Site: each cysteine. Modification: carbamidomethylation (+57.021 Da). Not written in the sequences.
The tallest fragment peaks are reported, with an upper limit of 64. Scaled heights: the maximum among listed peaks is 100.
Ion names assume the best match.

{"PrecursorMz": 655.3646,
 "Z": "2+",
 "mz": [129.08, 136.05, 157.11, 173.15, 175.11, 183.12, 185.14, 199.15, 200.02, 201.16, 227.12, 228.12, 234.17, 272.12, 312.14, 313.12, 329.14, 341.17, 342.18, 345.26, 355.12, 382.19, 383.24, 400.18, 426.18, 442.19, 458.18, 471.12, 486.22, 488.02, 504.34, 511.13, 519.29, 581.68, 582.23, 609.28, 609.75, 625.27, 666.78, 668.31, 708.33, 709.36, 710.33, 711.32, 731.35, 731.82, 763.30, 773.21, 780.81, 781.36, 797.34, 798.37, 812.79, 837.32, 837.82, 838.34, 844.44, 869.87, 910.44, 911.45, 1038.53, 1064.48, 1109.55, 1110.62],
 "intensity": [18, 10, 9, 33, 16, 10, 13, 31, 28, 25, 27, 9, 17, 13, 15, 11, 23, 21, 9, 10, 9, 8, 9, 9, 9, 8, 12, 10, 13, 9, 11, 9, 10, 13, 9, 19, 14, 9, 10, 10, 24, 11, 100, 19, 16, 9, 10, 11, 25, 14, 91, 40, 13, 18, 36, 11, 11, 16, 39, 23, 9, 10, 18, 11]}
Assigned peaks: 175.11 [y1 +R] | 329.14 [y3 +PG] | 710.33 [y7] | 797.34 [y8 +S] | 910.44 [y9 +L] | 1038.53 [y10 +Q] | 1109.55 [y11 +A] | 272.12 [b3 +SIA] | 400.18 [b4 +Q] | 157.11 [y1-H2O] | 312.14 [y3-NH3] | 426.18 [y4-NH3] | 183.12 [b2-H2O] | 382.19 [b4-H2O] | 383.24 [b4-NH3] | 582.23 [b6-H2O] | 173.15 [a2] | 711.32 [y7 M+1] | 798.37 [y8 M+1] | 911.45 [y9 M+1] | 1110.62 [y11 M+1]
Candidates:
* SIAQLSPLGNPGR (99%)
Precursor mass error: -0.3 ppm; Cleavages seen: 7 of 12; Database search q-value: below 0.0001; Protein match: Heat shock protein 70 (Tery_0893, Q117N0); Residues: 480-492; Protein's organism: Trichodesmium erythraeum; Order taken from the database: S1-I2, P7-N10, P11-G12

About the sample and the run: Sample origin: Trichodesmium erythraeum IMS101. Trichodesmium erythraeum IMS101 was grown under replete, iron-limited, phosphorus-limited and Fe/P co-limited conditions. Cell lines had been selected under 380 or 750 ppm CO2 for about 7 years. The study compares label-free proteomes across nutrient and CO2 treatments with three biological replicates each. Sample conditions: strain: IMS101. For digestion, trypsin was used. The peptides were measured on Orbitrap Fusion. Expect fragment mass errors of up to 0.5 m/z.